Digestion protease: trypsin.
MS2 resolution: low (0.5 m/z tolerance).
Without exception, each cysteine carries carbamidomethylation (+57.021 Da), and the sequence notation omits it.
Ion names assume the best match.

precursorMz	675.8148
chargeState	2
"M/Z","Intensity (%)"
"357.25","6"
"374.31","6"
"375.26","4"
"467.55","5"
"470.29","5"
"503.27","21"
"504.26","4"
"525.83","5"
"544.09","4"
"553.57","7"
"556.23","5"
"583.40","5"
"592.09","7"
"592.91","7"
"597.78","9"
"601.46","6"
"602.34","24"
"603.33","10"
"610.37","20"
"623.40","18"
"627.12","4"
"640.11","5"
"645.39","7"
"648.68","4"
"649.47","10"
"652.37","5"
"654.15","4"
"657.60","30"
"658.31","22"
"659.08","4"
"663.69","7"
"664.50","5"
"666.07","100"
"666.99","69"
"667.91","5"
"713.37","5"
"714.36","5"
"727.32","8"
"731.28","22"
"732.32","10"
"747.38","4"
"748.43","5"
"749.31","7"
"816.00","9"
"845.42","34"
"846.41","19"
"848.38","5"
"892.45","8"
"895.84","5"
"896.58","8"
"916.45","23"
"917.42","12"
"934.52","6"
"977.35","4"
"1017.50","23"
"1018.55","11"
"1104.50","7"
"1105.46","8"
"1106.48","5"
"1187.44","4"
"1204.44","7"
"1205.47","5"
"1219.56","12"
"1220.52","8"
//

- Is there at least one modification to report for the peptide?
  Modifications to report: none.

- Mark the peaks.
  374.31 is y3, 503.27 is y4, 504.26 is y4 13C, 602.34 is y5, 603.33 is y5 13C, 610.37 is y11^2, 713.37 is y6-H2O, 714.36 is y6-NH3, 731.28 is y6 or b7-H2O, 749.31 is b7, 845.42 is y7, 846.41 is y7 13C, 848.38 is b8, 916.45 is y8, 917.42 is y8 13C, 977.35 is b9, 1017.50 is y9, 1018.55 is y9 13C, 1104.50 is y10, 1105.46 is b10, 1106.48 is b10 13C, 1187.44 is b11-NH3, 1204.44 is b11, 1205.47 is b11 13C, 1219.56 is y11, 1220.52 is y11 13C

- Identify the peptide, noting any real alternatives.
  MDSTANEVEQVK
Reliability: 99%

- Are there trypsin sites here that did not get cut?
  No missed cleavages.